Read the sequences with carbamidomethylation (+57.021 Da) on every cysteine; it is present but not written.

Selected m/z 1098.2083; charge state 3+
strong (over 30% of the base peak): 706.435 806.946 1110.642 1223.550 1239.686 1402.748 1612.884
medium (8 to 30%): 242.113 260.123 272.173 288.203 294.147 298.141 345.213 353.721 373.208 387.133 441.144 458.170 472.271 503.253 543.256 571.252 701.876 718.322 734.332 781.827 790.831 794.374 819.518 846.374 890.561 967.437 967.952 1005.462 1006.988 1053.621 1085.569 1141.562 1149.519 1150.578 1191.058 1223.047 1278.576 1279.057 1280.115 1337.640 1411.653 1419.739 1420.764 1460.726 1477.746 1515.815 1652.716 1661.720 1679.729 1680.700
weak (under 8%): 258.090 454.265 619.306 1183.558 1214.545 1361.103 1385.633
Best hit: TTGIVM(+15.99)DSGDGVT(+79.97)HIVPIYEGYALPHAILR selected as M+1
Confidence in the match: 75%
Runners-up: TTGIVM(+15.99)DS(+79.97)GDGVTHIVPIYEGYALPHAILR selected as M+1, probability 25%
Protein: Beta-actin-like protein 2 (ACTBL2, Q562R1) | Protein positions: 149-178 | Species: Homo sapiens | Neutral mass: 3291.603 Da (M+1 peak)
Peak annotations (best match):
242.113,b3-H2O
260.123,b3
288.203,y2
345.213,a4
353.721,y6^2
373.208,b4
454.265,b5-H2O
472.271,b5
503.253,internal-PIYE
619.306,b6
701.876,y12^2
706.435,y6
734.332,b7
781.827,b15-H2O^2
790.831,b15^2
806.946,y14^2
819.518,y7
890.561,y8
1053.621,y9
1110.642,y10
1149.519,b12
1239.686,y11
1402.748,y12
1612.884,y14
1661.720,b16-H2O
1679.729,b16

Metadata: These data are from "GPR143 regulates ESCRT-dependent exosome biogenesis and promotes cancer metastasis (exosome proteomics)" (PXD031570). The sample was sourced from Homo sapiens. Sample conditions: strain: MCF7; material: exosomes. Instrument used: Q Exactive.